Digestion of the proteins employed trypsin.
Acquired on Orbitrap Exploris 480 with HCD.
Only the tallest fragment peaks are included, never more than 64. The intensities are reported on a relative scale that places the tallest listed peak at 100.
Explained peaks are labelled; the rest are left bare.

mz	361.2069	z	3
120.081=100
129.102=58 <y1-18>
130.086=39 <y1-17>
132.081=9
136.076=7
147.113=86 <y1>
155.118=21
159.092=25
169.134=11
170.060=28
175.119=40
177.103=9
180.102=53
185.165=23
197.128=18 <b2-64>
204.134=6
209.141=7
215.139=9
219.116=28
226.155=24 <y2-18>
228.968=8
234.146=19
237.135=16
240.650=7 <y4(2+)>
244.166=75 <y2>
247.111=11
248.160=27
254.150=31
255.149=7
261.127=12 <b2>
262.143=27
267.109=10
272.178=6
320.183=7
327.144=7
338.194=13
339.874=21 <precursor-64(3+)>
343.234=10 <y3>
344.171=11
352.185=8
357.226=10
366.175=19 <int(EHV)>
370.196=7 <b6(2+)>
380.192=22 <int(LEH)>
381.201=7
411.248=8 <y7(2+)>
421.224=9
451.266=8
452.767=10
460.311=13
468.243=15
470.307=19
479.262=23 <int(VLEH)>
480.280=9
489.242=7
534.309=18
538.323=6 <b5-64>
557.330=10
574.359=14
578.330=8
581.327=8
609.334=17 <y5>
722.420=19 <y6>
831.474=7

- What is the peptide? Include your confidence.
  LM[Oxidation]VLEHVPK, probability 99%